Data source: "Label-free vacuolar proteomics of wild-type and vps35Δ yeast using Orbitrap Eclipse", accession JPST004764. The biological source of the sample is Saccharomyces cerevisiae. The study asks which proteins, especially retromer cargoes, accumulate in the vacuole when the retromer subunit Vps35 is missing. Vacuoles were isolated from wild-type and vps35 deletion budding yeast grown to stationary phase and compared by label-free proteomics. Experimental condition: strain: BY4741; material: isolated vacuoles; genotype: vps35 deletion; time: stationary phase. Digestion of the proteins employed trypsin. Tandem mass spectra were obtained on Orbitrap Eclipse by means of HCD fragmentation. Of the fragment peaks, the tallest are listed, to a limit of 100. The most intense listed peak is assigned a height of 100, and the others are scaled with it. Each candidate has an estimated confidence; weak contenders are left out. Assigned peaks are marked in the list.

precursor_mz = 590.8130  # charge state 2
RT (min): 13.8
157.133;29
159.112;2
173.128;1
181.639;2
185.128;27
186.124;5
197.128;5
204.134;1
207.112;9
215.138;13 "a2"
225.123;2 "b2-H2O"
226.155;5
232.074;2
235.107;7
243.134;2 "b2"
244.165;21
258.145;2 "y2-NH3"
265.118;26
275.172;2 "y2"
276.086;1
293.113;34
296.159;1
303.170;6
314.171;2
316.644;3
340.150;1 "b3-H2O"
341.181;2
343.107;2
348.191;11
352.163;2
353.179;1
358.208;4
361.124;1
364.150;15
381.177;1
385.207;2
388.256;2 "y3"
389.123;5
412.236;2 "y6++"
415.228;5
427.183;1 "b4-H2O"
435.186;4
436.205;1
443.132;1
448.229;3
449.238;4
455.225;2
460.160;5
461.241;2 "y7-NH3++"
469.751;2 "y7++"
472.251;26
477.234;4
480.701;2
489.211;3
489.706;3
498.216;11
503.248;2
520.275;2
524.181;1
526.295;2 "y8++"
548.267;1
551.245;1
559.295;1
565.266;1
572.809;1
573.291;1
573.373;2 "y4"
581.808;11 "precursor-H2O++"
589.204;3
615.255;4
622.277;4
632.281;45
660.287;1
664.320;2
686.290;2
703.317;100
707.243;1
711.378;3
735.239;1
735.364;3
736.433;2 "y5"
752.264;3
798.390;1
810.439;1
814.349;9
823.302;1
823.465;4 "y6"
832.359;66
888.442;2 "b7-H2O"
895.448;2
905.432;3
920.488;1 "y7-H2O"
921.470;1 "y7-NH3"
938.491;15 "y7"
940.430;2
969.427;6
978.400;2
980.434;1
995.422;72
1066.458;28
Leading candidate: EIDSYK[+57.0215]IQK
Est. probability: 40%
Close rivals: anything else (prob. 60%)
Precursor neutral mass: 1179.611 Da